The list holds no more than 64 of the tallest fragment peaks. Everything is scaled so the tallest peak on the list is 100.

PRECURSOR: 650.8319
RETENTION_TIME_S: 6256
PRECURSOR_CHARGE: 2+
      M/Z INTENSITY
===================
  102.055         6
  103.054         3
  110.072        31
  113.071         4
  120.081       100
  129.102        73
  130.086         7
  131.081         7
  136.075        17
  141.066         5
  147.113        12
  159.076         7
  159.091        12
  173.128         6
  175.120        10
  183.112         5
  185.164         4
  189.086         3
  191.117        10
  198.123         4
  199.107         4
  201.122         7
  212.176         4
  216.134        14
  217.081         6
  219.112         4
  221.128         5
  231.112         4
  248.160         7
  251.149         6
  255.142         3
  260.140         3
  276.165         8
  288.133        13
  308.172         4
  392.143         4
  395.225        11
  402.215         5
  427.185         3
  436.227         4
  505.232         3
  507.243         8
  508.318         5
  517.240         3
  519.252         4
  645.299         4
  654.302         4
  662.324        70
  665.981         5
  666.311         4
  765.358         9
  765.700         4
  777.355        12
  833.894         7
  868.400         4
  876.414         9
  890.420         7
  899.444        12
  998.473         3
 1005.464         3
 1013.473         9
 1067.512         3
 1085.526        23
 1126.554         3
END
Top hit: SKWDEFIFTK
Match probability: 99%
Elemental formula: C63H89N13O17 | Precursor error: -0.5 ppm | Explained intensity: 46% | Backbone bonds with an ion: 7 of 9 | Source protein: Tetraspanin-14 (Tspan14, Q8QZY6) | Residues: 210-219 | Organism: Mus musculus | Measured neutral mass: 1299.649 Da | Order not shown by the fragments: S1-K2, E5-F6
Peak annotations:
* 102.055 = imm(E)
* 120.081 = imm(F)
* 129.102 = y1-18
* 130.086 = y1-17
* 147.113 = y1
* 159.091 = imm(W)
* 198.123 = b2-18
* 199.107 = b2-17
* 216.134 = b2
* 248.160 = y2
* 392.143 = int(DEF)
* 395.225 = y3
* 402.215 = b3
* 505.232 = int(DEFI)
* 508.318 = y4
* 517.240 = b4
* 899.444 = y7
* 1067.512 = y8-18
* 1085.526 = y8

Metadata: The analysed material came from Mus musculus. Conditions of this sample: genotype: wild type; material: spleen; extract: integral membrane fraction (carbonate-extracted); time: adult. Proteins were cut into peptides with trypsin.